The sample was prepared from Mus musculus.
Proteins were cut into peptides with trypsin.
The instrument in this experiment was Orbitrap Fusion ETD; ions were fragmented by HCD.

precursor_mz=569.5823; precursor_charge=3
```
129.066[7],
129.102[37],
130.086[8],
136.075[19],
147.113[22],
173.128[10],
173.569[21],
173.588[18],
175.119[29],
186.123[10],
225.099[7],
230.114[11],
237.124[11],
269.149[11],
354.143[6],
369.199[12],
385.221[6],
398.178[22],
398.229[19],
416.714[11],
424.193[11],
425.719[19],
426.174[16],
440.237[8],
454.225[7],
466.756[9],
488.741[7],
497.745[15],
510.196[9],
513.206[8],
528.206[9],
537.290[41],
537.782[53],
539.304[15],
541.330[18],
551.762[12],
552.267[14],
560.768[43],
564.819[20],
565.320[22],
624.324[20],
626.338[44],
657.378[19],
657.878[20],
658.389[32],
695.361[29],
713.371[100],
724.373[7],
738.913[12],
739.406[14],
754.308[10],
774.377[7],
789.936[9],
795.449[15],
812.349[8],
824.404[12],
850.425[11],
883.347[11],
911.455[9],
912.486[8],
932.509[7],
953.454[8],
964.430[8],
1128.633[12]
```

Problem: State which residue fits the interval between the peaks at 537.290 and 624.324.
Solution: The residue matching the gap of 87.034 is serine (S), residue mass 87.032.

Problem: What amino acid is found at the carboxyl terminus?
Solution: Arginine, i.e. R.

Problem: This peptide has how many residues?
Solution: A total of 15 residues.

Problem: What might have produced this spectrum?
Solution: SEHSSPEEEASPHQR, probability 99%

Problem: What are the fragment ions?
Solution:
537.290 y4
175.119 y1
695.361 y6
624.324 y5
824.404 y7
883.347 b8
269.149 y4(2+)
754.308 b7
510.196 b5-H2O
528.206 b5
440.237 y3
953.454 y8
354.143 b3

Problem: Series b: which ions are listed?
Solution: b3, b5, b7 and b8.